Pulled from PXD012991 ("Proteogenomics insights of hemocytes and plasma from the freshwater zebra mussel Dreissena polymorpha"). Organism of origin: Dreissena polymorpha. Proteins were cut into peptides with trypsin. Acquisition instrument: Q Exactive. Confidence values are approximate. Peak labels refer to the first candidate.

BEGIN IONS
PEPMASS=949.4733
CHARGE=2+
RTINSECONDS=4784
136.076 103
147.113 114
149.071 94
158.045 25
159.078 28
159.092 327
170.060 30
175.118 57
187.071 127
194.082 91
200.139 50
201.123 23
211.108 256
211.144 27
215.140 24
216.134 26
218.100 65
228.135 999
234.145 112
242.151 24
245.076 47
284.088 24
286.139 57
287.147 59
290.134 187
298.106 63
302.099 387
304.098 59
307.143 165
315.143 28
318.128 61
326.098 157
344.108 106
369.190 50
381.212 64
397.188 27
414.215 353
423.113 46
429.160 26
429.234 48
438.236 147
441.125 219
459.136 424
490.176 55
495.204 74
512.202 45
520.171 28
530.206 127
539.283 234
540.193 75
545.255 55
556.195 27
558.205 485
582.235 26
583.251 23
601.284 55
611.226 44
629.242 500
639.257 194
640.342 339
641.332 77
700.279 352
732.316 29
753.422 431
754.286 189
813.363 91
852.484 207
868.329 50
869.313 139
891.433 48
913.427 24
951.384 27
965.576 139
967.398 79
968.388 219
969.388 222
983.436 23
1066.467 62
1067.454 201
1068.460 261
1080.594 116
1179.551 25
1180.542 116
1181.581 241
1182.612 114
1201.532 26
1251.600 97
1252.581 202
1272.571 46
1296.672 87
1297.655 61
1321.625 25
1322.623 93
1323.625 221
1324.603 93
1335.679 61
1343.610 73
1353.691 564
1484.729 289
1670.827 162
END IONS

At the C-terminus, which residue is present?
Lysine (K)

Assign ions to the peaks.
y1 at 147.113, y2 at 234.145, y3 at 381.212, y4 at 438.236, y5 at 539.283, y7 at 753.422, y8 at 852.484, y9 at 965.576, y10 at 1080.594, y12 at 1296.672, y13 at 1353.691, y14 at 1484.729, b2 at 228.135, b3 at 414.215, b4 at 545.255, y2-H2O at 216.134, y13-H2O at 1335.679, y16-NH3 2+ at 891.433, b2-NH3 at 211.108, b3-NH3 at 397.188, b6-NH3 at 700.279, a2 at 200.139, internal TG at 159.078, internal LT at 215.140, internal WM-CO at 290.134, internal MGD at 304.098, internal QW at 315.143, internal WM at 318.128, internal TDLV at 429.234, internal WMGD at 490.176, imm W at 159.092

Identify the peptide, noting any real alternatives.
VQWMGDTDLVLTTGFSK
Confidence: confident, 99%

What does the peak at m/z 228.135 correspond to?
The ion b2 gives the peak at m/z 228.135; it corresponds to the first 2 residues (VQ), charge 1+.

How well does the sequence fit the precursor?
Calculated m/z: 949.4719; error: +1.5 ppm.